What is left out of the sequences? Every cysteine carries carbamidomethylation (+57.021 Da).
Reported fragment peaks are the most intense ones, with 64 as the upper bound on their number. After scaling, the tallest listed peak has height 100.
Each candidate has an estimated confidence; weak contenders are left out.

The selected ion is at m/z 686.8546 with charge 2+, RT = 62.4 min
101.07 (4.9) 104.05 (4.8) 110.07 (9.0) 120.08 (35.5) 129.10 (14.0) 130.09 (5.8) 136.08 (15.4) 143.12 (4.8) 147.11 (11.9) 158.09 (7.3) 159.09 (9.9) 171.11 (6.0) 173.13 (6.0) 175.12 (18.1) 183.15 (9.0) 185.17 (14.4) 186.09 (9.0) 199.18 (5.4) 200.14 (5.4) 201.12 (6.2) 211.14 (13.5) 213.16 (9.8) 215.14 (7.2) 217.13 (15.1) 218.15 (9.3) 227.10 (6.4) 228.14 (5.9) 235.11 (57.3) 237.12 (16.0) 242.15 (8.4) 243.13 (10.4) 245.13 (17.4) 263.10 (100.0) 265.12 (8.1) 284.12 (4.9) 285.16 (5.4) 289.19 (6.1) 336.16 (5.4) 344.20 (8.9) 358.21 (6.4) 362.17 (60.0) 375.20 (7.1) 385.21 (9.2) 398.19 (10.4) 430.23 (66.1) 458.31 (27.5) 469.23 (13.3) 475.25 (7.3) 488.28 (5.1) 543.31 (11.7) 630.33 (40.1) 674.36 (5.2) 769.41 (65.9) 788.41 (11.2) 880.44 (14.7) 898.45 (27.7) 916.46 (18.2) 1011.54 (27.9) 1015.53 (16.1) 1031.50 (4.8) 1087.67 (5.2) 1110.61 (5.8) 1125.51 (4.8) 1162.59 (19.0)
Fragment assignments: y1 +K 147.11, y4 +PGE 430.23, y5 +L 543.31, y7 +PE 769.41, y7 2+ 385.21, y8 +E 898.45, y9 +I 1011.54, b2 +DF 263.10, b3 +V 362.17, b4 +I 475.25, y1-H2O 129.10, y1-NH3 130.09, y8-H2O 880.44, a2 235.11, internal LP-CO 183.15, internal VI-CO 185.17, internal LP 211.14, internal VI 213.16, internal IE-CO 215.14, internal EP 227.10, internal IE 243.13, internal PGE 284.12, internal IEPE 469.23, immonium F 120.08
Peptide call: DFVIEPELPGEK
Assignment confidence: 99%
Could also be: none close
Mods: none | Elemental formula: C63H97N13O21 | Calculated mass: 1371.6922 Da | Cleavages seen: 7 of 11 | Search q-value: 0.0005 | Observed mass: 1371.695 Da | Order not shown by the fragments: D1-F2, P6-E7, P9-E11

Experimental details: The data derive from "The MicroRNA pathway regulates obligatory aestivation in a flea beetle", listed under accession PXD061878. The specimen is from Psylliodes chrysocephalus. The sample: material: whole body, adult females (pool of 4). Enzyme used for proteolysis: trypsin. Setup: Q Exactive, HCD.